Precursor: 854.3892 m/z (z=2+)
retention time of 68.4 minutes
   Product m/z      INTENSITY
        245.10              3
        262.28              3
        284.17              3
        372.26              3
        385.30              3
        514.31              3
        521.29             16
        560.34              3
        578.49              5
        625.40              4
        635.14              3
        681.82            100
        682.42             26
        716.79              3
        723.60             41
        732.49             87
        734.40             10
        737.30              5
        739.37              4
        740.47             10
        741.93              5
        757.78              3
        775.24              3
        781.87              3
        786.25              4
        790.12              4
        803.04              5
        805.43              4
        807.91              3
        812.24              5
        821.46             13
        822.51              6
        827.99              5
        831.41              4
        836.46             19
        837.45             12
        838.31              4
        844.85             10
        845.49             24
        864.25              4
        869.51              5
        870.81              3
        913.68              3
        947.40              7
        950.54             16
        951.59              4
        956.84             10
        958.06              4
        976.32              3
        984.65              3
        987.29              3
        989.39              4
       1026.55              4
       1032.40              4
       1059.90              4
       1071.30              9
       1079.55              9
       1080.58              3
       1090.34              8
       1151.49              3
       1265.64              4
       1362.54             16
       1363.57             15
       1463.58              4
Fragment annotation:
262.28 → y2
521.29 → y4
734.40 → y6
821.46 → y7
950.54 → y8
1079.55 → y9
1265.64 → y10
1362.54 → y11
681.82 → y11²⁺
732.49 → y12²⁺
372.26 → y3-H2O
723.60 → y12-H2O²⁺
740.47 → b6-H2O
869.51 → b7-H2O
845.49 → precursor-H2O²⁺
822.51 → y7 iso1
951.59 → y8 iso1
1080.58 → y9 iso1
1363.57 → y11 iso1
Possible sequences:
* LMTPWEESNVMQDK | very strong, 99%
Mods: none
Molecular formula: C73H114N18O25S2
Calculated monoisotopic mass: 1706.7644 Da
Mass error: -0.3 ppm
Explained intensity: 62%
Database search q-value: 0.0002
Taxon: Homo sapiens

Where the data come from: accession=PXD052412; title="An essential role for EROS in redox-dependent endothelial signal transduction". The sample was prepared from Homo sapiens. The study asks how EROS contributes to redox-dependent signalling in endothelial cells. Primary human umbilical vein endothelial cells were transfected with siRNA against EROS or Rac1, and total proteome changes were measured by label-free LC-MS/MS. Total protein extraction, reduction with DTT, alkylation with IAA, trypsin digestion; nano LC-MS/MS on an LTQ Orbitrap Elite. Sample details: strain: HUVEC; material: cells. Proteolysis was carried out with trypsin. The peptide ions were fragmented by CID; the mass spectrometer was LTQ Orbitrap Elite. Fragment m/z values are accurate only to about 0.5.